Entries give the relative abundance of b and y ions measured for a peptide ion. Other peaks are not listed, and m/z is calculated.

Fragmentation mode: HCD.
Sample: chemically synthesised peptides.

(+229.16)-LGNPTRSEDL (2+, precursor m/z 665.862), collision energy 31
132.10=10 y1
247.13=40 y2
343.25=70 b1
400.28=30 b2
434.76=100 b6(2+)
478.28=20 b7(2+)
514.32=150 b3
542.80=150 b8(2+)
600.31=999 b9(2+)
712.42=30 b5
817.41=70 y7
931.45=20 y8
988.47=100 y9

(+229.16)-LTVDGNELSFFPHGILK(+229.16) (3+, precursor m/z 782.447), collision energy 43
343.25=579 b1
376.28=969 y1
398.77=300 y5(2+)
444.30=430 b2
447.29=30 y6(2+)
489.36=879 y2
543.37=440 b3
602.44=290 y3
658.40=759 b4
659.47=999 y4
715.42=380 b5
796.52=290 y5
829.46=609 b6
893.58=300 y6
958.50=719 b7
1040.65=20 y7
1071.59=190 b8
1158.62=170 b9
1305.69=60 b10

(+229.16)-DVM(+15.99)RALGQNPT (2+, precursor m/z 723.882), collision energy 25
217.12=999 y2
331.16=266 y3
345.20=466 b1
444.27=67 b2
466.27=133 b6(2+)
558.81=200 b8(2+)
664.35=400 b10(2+)
931.52=133 b6
1102.57=200 y10
1116.60=67 b8
1230.65=200 b9

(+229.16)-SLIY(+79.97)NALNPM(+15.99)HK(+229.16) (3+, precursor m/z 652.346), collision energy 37
257.17=410 y2(2+)
317.20=200 b1
330.69=210 y3(2+)
376.28=649 y1
379.22=769 y4(2+)
430.29=370 b2
436.24=130 y5(2+)
513.33=999 y2
543.37=819 b3
660.37=70 y3
757.42=270 y4
786.40=210 b4
871.47=60 y5
900.44=470 b5
971.48=629 b6
1084.56=190 b7
1198.61=240 b8

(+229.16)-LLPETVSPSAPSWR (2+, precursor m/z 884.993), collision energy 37
175.12=208 y1
343.25=999 b1
361.20=31 y2
456.34=614 b2
545.28=114 y4
616.32=42 y5
657.33=10 y12(2+)
682.43=73 b4
703.35=10 y6
800.40=146 y7
882.55=62 b6
887.44=125 y8
969.58=73 b7
986.51=62 y9
1087.55=104 y10
1153.67=21 b9
1216.60=42 y11
1224.70=31 b10
1313.65=656 y12
1426.73=156 y13

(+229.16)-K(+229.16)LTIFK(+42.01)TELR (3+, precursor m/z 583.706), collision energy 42
175.12=999 y1
288.20=589 y2
294.22=470 b1(2+)
350.76=350 b2(2+)
401.28=999 b3(2+)
417.25=100 y3
418.24=20 y6(2+)
457.83=529 b4(2+)
518.29=250 y4
531.36=460 b5(2+)
587.43=160 b1
616.41=549 b6(2+)
666.94=240 b7(2+)
688.40=260 y5
700.51=50 b2
731.46=170 b8(2+)
788.00=80 b9(2+)
801.56=130 b3
835.47=440 y6
914.64=100 b4
948.55=200 y7
1049.60=220 y8
1061.71=70 b5
1162.68=200 y9

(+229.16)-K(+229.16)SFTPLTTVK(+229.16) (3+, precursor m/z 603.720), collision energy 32
294.22=60 b1(2+)
337.73=70 b2(2+)
376.28=360 y1
411.27=340 b3(2+)
444.29=170 y6(2+)
461.79=999 b4(2+)
475.34=250 y2
494.82=40 y7(2+)
510.32=30 b5(2+)
566.86=599 b6(2+)
576.39=320 y3
587.43=40 b1
617.38=370 b7(2+)
667.91=180 b8(2+)
674.46=30 b2
677.44=569 y4
717.44=120 b9(2+)
790.52=160 y5
821.53=80 b3
887.58=430 y6
922.58=200 b4
988.62=80 y7
1132.71=30 b6

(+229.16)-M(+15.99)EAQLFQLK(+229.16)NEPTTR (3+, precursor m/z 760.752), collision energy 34
175.12=428 y1
474.27=999 y4
705.34=143 b4
717.35=143 y6
731.91=143 y10(2+)
888.00=285 y13(2+)
903.99=143 b11(2+)
952.52=285 b12(2+)

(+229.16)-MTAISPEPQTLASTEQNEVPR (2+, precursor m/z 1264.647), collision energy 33
175.12=40 y1
272.17=240 y2
361.21=310 b1
371.24=130 y3
462.26=270 b2
500.28=30 y4
533.30=789 b3
614.33=50 y5
646.38=999 b4
733.41=949 b5
742.38=130 y6
785.40=70 y14(2+)
830.46=10 b6
871.43=40 y7
898.44=30 y16(2+)
941.96=40 y17(2+)
959.51=420 b7
972.47=50 y8
1059.51=100 y9
1130.54=120 y10
1184.62=40 b9
1243.63=80 y11
1285.67=20 b10
1344.68=50 y12
1398.75=30 b11
1472.73=10 y13
1556.82=10 b13
1569.79=220 y14
1698.83=10 y15
1795.88=160 y16
1882.91=90 y17
1996.00=20 y18

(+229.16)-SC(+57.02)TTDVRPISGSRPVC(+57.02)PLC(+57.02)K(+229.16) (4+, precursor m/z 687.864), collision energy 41
317.20=130 b1
373.73=50 y4(2+)
376.28=260 y1
453.74=20 y5(2+)
477.23=80 b2
525.27=80 b7(2+)
536.31=220 y2
551.80=20 y7(2+)
578.28=90 b3
619.34=30 y14(3+)
630.33=20 b9(2+)
649.39=100 y3
652.37=529 y15(3+)
673.37=20 y9(2+)
673.85=10 b10(2+)
679.33=80 b4
701.88=40 y10(2+)
702.36=60 b11(2+)
738.38=20 b18(3+)
745.39=170 y11(2+)
745.88=140 b12(2+)
746.44=300 y4
794.36=999 b5
801.94=110 y12(2+)
850.46=440 y13(2+)
893.42=50 b6
906.47=90 y5
1102.60=90 y7
1136.61=50 y18(2+)

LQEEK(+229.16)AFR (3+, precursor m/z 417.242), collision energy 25
175.12=50 y1
242.15=110 b2
322.19=20 y2
371.19=10 b3
375.74=70 y4(2+)
393.22=40 y3
440.27=140 y5(2+)
504.79=999 y6(2+)
568.82=390 y7(2+)

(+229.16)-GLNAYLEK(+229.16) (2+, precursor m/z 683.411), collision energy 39
287.19=699 b1
376.28=999 y1
400.28=599 b2
505.32=549 y2
514.32=809 b3
585.36=779 b4
618.40=539 y3
748.42=779 b5
781.47=430 y4
852.50=230 y5
861.50=340 b6
966.55=210 y6
990.55=300 b7
1079.63=80 y7

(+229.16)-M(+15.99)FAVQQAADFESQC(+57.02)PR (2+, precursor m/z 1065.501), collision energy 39
175.12=150 y1
272.17=470 y2
377.21=300 b1
432.20=170 y3
524.27=180 b2
560.26=70 y4
595.31=190 b3
647.29=589 y5
694.38=150 b4
776.34=70 y6
822.44=60 b5
923.40=999 y7
950.50=60 b6
1038.43=120 y8
1109.47=190 y9
1180.51=190 y10
1308.56=110 y11
1436.62=120 y12
1535.69=100 y13
1606.73=70 y14

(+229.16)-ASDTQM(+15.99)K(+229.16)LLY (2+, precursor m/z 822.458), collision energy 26
301.21=130 b1
388.24=40 b2
503.27=490 b3
604.31=40 b4
618.84=160 b7(2+)
675.38=480 b8(2+)
731.92=999 b9(2+)
765.51=50 y4
879.41=30 b6
912.54=20 y5
1040.60=20 y6
1141.65=220 y7
1256.68=20 y8
1343.71=60 y9